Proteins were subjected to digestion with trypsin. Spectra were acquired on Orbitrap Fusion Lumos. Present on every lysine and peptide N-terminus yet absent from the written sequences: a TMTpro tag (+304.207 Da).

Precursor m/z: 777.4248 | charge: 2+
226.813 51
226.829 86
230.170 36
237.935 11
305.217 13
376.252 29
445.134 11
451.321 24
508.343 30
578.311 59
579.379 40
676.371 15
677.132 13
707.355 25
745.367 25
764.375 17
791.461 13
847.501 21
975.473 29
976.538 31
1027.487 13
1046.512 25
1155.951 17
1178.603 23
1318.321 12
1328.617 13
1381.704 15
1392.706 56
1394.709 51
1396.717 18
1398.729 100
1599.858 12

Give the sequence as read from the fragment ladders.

Precursor record: m/z 777.4248 | charge 2+ | neutral mass 1552.835 Da.

Reading from the C-terminal end, the y series starts at water plus a proton (19.018):
y1 451.321: +432.303 = K(+304.21)
y2 508.343: +57.022 = G
y3 579.379: +71.036 = A
y? 847.501: +268.122 = a gap (residues unknown)
y? 976.538: +129.037 = possibly E
y? 1178.603: +202.065 = a gap (could be A + M, or C + V, or D + S, in either order)
Last y -> MH+ (whole peptide): 375.24 = A with the terminal +304.21

b ladder from the N-terminus, baseline proton = 1.007:
b1 376.252: +375.245 = A with the terminal +304.21
b3 578.311: +202.059 = a gap (could be A + M, or C + V, or D + S, in either order)
b4 707.355: +129.044 = possibly E
b5 764.375: +57.020 = G
b7 975.473: +211.098 = a gap (could be N + P, in either order)
b8 1046.512: +71.039 = A
End of the b ladder to MH+ - H2O: 489.32 = a gap (could be G + K(+304.21), in either order)

These singly charged ions give only part of the sequence: A[gap 202.059][gap 129.044]G[gap 211.098]AGK.

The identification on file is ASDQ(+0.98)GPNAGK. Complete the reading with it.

- SD: calculated 202.059, observed 202.059
- Q(+0.98): calculated 129.043, observed 129.044
- PN: calculated 211.096, observed 211.098
Calculated mass 1552.834 Da; observed 1552.835 Da.

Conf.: very high, 99%
Identified fragments: cleaved tag = 305.217; b1 = 376.252; y1 = 451.321; y2 = 508.343; b3 = 578.311; y3 = 579.379; b4 = 707.355; b5 = 764.375; y6 = 847.501; b7 = 975.473; y7 = 976.538; b8 = 1046.512; y9 = 1178.603